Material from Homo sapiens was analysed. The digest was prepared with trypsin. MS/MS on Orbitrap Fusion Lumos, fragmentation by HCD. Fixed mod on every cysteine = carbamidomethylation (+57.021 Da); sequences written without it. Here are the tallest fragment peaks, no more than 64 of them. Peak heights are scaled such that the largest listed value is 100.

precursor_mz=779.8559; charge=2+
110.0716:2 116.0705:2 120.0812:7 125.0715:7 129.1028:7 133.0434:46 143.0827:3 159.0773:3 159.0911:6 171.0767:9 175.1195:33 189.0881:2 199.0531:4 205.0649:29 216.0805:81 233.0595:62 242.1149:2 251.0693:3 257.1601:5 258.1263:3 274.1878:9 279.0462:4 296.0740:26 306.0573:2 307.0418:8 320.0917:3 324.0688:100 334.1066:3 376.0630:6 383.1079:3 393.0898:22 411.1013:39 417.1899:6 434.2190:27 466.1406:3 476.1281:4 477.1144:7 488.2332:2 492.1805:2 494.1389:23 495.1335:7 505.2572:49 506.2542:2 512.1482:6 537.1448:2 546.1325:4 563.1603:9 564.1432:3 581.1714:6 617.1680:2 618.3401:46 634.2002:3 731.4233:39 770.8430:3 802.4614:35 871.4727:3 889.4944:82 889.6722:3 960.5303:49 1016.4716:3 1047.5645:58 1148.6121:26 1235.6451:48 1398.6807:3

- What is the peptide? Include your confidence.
  CM[+31.9898]STSASALLACVR (0.90)

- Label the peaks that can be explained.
  133.0434 a1
159.0773 int SA
171.0767 int ST-H2O
175.1195 y1
189.0881 int ST
233.0595 int M[+31.9898]S-H2O
251.0693 int M[+31.9898]S
257.1601 y2-NH3
274.1878 y2
296.0740 a2
306.0573 b2-H2O
324.0688 b2
383.1079 a3
393.0898 b3-H2O
411.1013 b3
417.1899 y3-NH3
434.2190 y3
488.2332 y4-NH3
494.1389 b4-H2O
505.2572 y4
512.1482 b4
581.1714 b5-H2O
618.3401 y5
731.4233 y6
802.4614 y7
889.4944 y8
960.5303 y9
1047.5645 y10
1148.6121 y11
1235.6451 y12
1398.6807 y13

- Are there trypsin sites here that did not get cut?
  Missed cleavages: none.

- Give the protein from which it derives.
  Talin rod domain-containing protein 1 (TLNRD1, Q9H1K6), residues 220 to 233.

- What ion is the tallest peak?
  The signal at m/z 324.0688 is annotated b2: the first 2 residues (CM), charge 1+.